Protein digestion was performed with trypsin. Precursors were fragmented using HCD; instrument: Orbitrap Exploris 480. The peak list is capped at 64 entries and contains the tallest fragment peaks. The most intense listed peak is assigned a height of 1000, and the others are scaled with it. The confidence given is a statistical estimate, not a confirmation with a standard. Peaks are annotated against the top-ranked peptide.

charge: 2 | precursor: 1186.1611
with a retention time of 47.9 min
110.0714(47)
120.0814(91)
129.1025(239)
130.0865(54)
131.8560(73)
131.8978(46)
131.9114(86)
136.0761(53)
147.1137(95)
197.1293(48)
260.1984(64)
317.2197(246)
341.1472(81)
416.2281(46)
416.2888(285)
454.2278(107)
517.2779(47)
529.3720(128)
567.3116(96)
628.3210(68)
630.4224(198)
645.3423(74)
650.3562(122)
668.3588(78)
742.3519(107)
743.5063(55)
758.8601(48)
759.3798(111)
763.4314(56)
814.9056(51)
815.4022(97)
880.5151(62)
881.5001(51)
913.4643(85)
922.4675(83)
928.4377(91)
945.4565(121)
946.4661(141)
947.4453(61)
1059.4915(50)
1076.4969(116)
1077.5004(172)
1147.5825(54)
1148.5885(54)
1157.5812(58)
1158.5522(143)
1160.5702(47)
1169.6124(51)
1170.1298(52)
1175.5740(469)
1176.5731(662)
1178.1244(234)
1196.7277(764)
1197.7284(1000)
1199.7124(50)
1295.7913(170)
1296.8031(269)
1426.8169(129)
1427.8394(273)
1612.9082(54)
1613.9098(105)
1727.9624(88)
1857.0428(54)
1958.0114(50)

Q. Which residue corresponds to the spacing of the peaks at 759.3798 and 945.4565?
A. Observed 186.0767, residue mass 186.0793, matched to tryptophan (W).

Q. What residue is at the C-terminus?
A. Lysine [K].

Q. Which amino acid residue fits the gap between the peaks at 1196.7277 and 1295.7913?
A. The spacing of 99.0636 matches valine (V), whose residue mass is 99.0684.

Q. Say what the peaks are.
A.
mz,ion
129.10,y1-H2O
130.09,y1-NH3
147.11,y1
197.13,internal VP
260.20,y2
317.22,y3
341.15,internal PEN
416.23,b3
416.29,y4
454.23,internal PENL
517.28,b4
529.37,y5
567.31,internal PENLI
628.32,b5-NH3
630.42,y6
645.34,b5
668.36,internal PENLIT
742.35,b6-NH3
743.51,y7
759.38,b6
814.91,b13^2+
815.40,b13^2+ isotope
913.46,b15-NH3^2+
928.44,b7-NH3
945.46,b7
946.47,b7 isotope
1059.49,b8-NH3
1076.50,b8
1158.55,b9-NH3
1175.57,b9
1176.57,b9 isotope
1196.73,y11
1197.73,y11 isotope
1295.79,y12
1296.80,y12 isotope
1426.82,y13
1612.91,y14
1613.91,y14 isotope

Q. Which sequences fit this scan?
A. KTWTQNWMVPENLITIVGLK - 0.90

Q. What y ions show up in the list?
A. y1, y2, y3, y4, y5, y6, y7, y11, y12, y13 and y14.

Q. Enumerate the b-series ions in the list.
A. b3, b4, b5, b6, b7, b8, b9 and b13.